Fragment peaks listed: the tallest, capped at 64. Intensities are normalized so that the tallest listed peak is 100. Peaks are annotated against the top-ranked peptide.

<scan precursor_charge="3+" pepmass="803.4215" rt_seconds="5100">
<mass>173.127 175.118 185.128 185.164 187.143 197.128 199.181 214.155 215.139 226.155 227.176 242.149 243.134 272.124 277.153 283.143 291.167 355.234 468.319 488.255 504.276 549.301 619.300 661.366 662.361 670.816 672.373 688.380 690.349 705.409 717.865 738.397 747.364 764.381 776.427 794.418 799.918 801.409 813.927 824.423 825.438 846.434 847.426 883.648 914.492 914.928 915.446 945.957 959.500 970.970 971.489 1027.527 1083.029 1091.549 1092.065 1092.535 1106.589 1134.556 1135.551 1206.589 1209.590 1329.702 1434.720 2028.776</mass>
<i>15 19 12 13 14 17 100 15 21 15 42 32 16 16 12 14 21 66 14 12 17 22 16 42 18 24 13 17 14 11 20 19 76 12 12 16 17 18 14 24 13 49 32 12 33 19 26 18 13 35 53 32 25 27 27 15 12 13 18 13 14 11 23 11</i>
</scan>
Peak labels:
291.17 y3+ +GSK
504.28 y5+ +NV
619.30 y6+ +D
690.35 y7+ +A
747.36 y8+ +G
846.43 y9+ +V
959.50 y10+ +I
1106.59 y11+ +F
1209.59 y12+ +C
1434.72 y14+ +PK
717.87 y14++
970.97 y18++
1027.53 y19++ +L
1091.55 y20++ +Q
227.18 b2+ +II
355.23 b3+ +Q
468.32 b4+ +L
1083.03 y20-NH3++
794.42 b7-NH3+
199.18 a2+
214.16 int. IQ-CO
226.16 int. PK
242.15 int. IQ
688.38 int. PKCFIV
Suggested sequence: IIQLLDDYPKCFIVGADNVGSK
Conf.: near certain
Alternatives: none close
Modified residues: none; Formula: C109H174N26O33S; Calculated mass: 2407.2457 Da; Mass error: -1.3 ppm; Bond coverage: 13 of 21; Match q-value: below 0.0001; Order not fixed by the main ion series: L5-Y8, P9-K10, N18-V19, G20-K22

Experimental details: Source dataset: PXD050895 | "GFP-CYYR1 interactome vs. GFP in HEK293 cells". The sample was taken from Homo sapiens. Sample details: strain: HEK293; material: cell lysate; extract: GFP-Trap affinity pull-down. Proteins were proteolysed with trypsin. Which instrument and fragmentation? Q Exactive HF-X and HCD.